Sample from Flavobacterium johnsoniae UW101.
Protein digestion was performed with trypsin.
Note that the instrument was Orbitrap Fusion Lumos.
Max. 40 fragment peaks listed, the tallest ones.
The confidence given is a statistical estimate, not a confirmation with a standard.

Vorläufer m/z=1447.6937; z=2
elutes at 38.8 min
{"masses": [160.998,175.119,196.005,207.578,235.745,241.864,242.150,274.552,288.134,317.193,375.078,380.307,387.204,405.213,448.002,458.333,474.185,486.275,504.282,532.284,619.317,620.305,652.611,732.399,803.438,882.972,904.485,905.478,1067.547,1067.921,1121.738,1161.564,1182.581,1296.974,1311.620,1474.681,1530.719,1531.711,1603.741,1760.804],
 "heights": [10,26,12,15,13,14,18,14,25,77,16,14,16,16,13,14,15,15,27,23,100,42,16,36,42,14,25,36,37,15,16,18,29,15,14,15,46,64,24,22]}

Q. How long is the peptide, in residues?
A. 28 residues in total.

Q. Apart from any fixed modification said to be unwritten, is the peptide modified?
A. Yes: deamidation on N18.

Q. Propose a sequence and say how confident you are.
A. VVFGTINNTSTGTAGYEN[Deamidated]YTAISTNAAR
Match confidence: near certain, 99%

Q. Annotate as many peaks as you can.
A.
ion	m/z
y6	619.317
y3	317.193
y14	1531.711
y8	803.438
y10	1067.547
y7	732.399
y11	1182.581
b5	504.282
y1	175.119
y9	904.485
y5	532.284
y17	1760.804
internal-VFGT	405.213
y13	1474.681
b5-H2O	486.275
y12	1311.620